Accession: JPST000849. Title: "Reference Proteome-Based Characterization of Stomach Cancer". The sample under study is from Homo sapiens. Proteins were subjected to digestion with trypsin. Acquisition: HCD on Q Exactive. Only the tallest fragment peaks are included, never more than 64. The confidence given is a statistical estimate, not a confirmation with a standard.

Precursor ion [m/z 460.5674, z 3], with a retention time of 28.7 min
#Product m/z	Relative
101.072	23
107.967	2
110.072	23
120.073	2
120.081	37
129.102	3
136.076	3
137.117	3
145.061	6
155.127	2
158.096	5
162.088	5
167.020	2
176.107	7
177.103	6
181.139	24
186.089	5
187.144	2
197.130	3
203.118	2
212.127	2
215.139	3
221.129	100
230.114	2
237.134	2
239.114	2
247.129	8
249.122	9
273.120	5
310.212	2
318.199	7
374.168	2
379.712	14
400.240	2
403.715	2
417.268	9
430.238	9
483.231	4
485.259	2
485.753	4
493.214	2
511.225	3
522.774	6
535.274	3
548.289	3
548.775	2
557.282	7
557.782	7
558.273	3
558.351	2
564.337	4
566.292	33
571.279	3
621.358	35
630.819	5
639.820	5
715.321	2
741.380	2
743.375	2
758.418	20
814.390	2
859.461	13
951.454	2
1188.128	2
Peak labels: 181.139 (y1), 318.199 (y2), 417.268 (y3), 564.337 (y4), 621.358 (y5), 758.418 (y6), 379.712 (y6++), 859.461 (y7), 430.238 (y7++), 522.774 (y9++), 566.292 (y10++), 249.122 (b2), 400.240 (y3-NH3), 485.259 (y8-H2O++), 485.753 (y8-NH3++), 557.282 (y10-H2O++), 557.782 (y10-NH3++), 630.819 (y11-H2O++), 221.129 (a2), 145.061 (SG internal), 186.089 (GQ internal), 230.114 (QT internal), 237.134 (VH internal), 239.114 (TH internal), 273.120 (SGQ internal), 374.168 (SGQT internal), 101.072 (imm. Q), 110.072 (imm. H), 120.081 (imm. F)
Match: TFSGQTHGFVHR(+6)
Conf.: 99%
Not ruled out: -
Modifications: a heavy SILAC label on R12
Formula: C55[13C]6H88N20O17
Calculated monoisotopic mass: 1378.6838 Da
Explained intensity: 79%
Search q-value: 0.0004
Protein match: Carboxymethylenebutenolidase homolog (CMBL, Q96DG6)
Protein positions: 206-217
Species: Homo sapiens
Order not shown by the fragments: T1-F2, G4-Q5